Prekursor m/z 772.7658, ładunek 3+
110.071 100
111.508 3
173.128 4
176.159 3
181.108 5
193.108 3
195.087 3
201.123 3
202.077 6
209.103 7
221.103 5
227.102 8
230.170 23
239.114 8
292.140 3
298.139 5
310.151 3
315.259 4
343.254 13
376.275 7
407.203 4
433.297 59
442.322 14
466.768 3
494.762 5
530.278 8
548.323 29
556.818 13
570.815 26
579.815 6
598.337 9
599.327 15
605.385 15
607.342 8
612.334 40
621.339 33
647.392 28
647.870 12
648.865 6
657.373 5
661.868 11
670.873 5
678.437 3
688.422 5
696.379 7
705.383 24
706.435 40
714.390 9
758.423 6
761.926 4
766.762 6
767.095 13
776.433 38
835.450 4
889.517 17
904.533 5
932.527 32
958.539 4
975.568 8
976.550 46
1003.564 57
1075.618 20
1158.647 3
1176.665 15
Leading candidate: [TMT6plex]-LVYTPEAHTVSIEVDGK[TMT6plex]
Confidence: confident, 99%
Chemical formula: C99[13C]8H172N22[15N]2O32; Monoisotopic mass: 2315.2779 Da; Cleavages seen: 15 of 16; Protein: Large ribosomal subunit protein bL25 (rplY, A0A1Z3W7D0); Position in protein: 51-67; Neutral mass: 2315.276 Da; Order taken from the database: P5-E6
Annotation: 376.28 [y(1) +K[TMT6plex]], 433.30 [y(2) +G], 548.32 [y(3) +D], 647.39 [y(4) +V], 776.43 [y(5) +E], 889.52 [y(6) +I], 976.55 [y(7) +S], 1075.62 [y(8) +V], 1176.67 [y(9) +T], 343.25 [b(1) +[TMT6plex]-L], 442.32 [b(2) +V], 605.39 [b(3) +Y], 706.44 [b(4) +T], 932.53 [b(6) +PE], 1003.56 [b(7) +A], 570.82 [b(8) 2+ +H], 621.34 [b(9) 2+ +T], 670.87 [b(10) 2+ +V], 714.39 [b(11) 2+ +S], 835.45 [b(13) 2+ +IE], 758.42 [y(5)-H2O], 958.54 [y(7)-H2O], 1158.65 [y(9)-H2O], 688.42 [b(4)-H2O], 612.33 [b(9)-H2O 2+], 661.87 [b(10)-H2O 2+], 705.38 [b(11)-H2O 2+], 761.93 [b(12)-H2O 2+], 315.26 [a(1)], 678.44 [a(4)], 904.53 [a(6)], 975.57 [a(7)], 766.76 [p-H2O 3+], 767.10 [p-NH3 3+], 173.13 [int(TV-CO)], 181.11 [int(AH-CO)], 201.12 [int(TV)], 209.10 [int(AH)], 221.10 [int(HT-H2O)], 227.10 [int(PE)], 239.11 [int(HT)], 292.14 [int(AHT-H2O)], 298.14 [int(PEA)], 310.15 [int(AHT)], 110.07 [H immonium], 230.17 [cleaved tag]

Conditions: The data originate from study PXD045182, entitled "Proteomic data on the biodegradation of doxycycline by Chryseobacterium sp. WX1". Species sampled: Chryseobacterium sp. P567. Recorded for this sample: strain: WX1; material: cells; time: 24 h; medium: doxycycline degradation medium. The enzyme used for digestion was trypsin. Fragment spectra were generated by HCD and measured on Orbitrap Exploris 480.